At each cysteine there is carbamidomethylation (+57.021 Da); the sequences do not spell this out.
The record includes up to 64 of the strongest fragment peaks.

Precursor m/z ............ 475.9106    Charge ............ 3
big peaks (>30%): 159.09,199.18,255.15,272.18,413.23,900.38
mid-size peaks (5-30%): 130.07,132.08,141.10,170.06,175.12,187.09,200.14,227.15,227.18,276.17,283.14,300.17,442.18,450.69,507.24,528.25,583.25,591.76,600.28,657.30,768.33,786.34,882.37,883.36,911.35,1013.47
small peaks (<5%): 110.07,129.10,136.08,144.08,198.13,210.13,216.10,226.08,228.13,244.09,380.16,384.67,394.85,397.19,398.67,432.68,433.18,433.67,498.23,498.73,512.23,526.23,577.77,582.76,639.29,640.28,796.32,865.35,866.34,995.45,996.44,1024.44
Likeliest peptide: LIWINEEDHTR (99%)
Elemental formula: C63H96N18O20; Monoisotopic mass: 1424.7048 Da; Bond coverage: 9 of 10; Species: Homo sapiens
Peak labels: 900.38: y7 | 199.18: a2 | 272.18: internal IW-28 | 159.09: immonium W | 413.23: y3 | 591.76: y9-17^2 | 1013.47: y8 | 786.34: y6 | 657.30: y5 | 883.36: y7-17 | 528.25: y4 | 450.69: y7^2 | 300.17: internal IW | 227.18: b2 | 507.24: y8^2 | 276.17: y2 | 175.12: y1 | 600.28: y9^2 | 882.37: y7-18 | 768.33: y6-18 | 442.18: y7-17^2 | 384.67: y6-18^2 | 244.09: internal NE | 110.07: immonium H | 639.29: y5-18 | 228.13: internal IN | 996.44: y8-17 | 216.10: internal NE-28 | 498.73: y8-17^2 | 498.23: y8-18^2 | 226.08: internal NE-18 | 995.45: y8-18

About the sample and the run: The material is from Homo sapiens. Spectra were acquired by HCD fragmentation.